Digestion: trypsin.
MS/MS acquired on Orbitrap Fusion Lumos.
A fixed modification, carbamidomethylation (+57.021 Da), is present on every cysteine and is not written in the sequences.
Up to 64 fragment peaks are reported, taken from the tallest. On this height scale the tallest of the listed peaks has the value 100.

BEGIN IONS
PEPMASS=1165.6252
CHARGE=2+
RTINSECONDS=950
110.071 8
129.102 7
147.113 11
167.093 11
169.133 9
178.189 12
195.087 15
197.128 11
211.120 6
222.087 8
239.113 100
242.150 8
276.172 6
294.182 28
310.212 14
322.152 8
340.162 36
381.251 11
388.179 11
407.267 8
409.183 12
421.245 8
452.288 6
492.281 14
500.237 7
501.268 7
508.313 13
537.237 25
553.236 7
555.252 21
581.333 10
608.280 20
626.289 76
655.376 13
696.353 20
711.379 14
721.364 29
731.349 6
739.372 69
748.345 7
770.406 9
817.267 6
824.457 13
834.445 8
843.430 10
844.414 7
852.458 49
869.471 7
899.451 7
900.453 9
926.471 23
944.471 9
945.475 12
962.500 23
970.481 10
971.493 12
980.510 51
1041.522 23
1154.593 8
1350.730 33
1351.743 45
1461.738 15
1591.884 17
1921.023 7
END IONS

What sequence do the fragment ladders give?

The precursor at m/z 1165.6252 with charge 2+ has a neutral mass of 2329.236 Da.

The y series goes from the C-terminus, and its starting value is water plus a proton (19.018):
y1 147.113: +128.095 = K
y2 294.182: +147.069 = F
y3 407.267: +113.085 = L/I
y4 508.313: +101.046 = T
y5 655.376: +147.063 = F
y6 770.406: +115.030 = D
y7 899.451: +129.045 = E
y8 970.481: +71.030 = A
y9 1041.522: +71.041 = A
y? 1350.730: +309.208 = a gap, left open
y? 1591.884: +241.154 = maybe L/I + Q; order not shown
From the last y ion to the whole peptide (MH+): 738.36 = a gap, left open

b ladder (N-terminus first), start = proton (1.007):
b2 239.113: +238.106 = maybe H + T; order not shown
b3 340.162: +101.049 = T
b5 555.252: +215.090 = maybe N + T, or Q + S; order not shown
b6 626.289: +71.037 = A
b7 739.372: +113.083 = L/I
b8 852.458: +113.086 = L/I
b9 980.510: +128.052 = Q

Sequence with mass gaps: [238.106 Da]T[215.090 Da]ALLQ[309.208 Da]AAEDFTLFK. L stands for leucine or isoleucine, which have the same mass.

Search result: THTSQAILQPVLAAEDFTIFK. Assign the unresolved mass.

238.106: TH, 238.107 by calculation
215.090: SQ, 215.091 by calculation
309.208: PVL, 309.205 by calculation
Its calculated mass is 2329.232 Da, and the precursor gives 2329.236.

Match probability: 0.99
Fragment matches: 110.071 immonium H; 129.102 y1-H2O; 147.113 y1; 169.133 int PV-CO; 197.128 int PV; 211.120 a2; 239.113 b2; 242.150 int LQ; 276.172 y2-H2O; 294.182 y2; 310.212 int PVL; 322.152 b3-H2O; 340.162 b3; 381.251 int PVLA; 388.179 int TSQA; 407.267 y3; 409.183 b4-H2O; 452.288 int ILQP; 508.313 y4; 537.237 b5-H2O; 555.252 b5; 581.333 int PVLAAE; 608.280 b6-H2O; 626.289 b6; 655.376 y5; 711.379 a7; 721.364 b7-H2O; 739.372 b7; 770.406 y6; 824.457 a8; 834.445 b8-H2O; 852.458 b8; 899.451 y7; 962.500 b18^2+; 970.481 y8; 980.510 b9; 1041.522 y9; 1350.730 y12; 1351.743 y12 13C; 1591.884 y14